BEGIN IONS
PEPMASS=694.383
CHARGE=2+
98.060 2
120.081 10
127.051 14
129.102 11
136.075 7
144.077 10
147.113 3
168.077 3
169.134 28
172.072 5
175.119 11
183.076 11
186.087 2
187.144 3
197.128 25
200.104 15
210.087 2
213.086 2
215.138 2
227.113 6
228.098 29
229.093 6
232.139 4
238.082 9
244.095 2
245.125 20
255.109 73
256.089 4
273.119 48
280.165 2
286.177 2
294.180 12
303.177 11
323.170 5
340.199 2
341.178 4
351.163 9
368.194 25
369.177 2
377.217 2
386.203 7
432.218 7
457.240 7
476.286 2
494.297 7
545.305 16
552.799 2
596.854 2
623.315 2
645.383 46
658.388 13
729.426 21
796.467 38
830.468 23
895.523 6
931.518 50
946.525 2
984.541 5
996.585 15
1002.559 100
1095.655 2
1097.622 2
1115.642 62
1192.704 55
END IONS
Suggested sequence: [Carbamidomethyl]-NTIATTAILEAGR
Confidence in the match: 0.80
Also possible: none
Observed mass: 1386.751 Da
Peak assignments:
  1002.559 y10
  255.109 b2-H2O
  1115.642 y11
  931.518 y9
  273.119 b2
  197.128 int TI-H2O
  368.194 b3-H2O
  830.468 y8
  729.426 y7
  245.125 a2
  545.305 y5
  658.388 y6
  303.177 y3
  175.119 y1
  144.077 a1
  432.218 y4
  386.203 b3
  457.240 b4
  172.072 b1
  984.541 y10-H2O
  232.139 y2
  256.089 b2-NH3
  187.144 int TI-CO
  1097.622 y11-H2O
  286.177 int TIA
  369.177 b3-NH3
  215.138 int TI

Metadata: The specimen is from Verticillium dahliae JR2. The sample: strain: JR2; material: mycelium; medium: simulated xylem medium; time: 2 days; extract: GFP pull-down eluate. The digesting enzyme was trypsin. The experiment used Q Exactive HF as its mass spectrometer. The software merged each recognised isotope cluster into one peak at charge 1.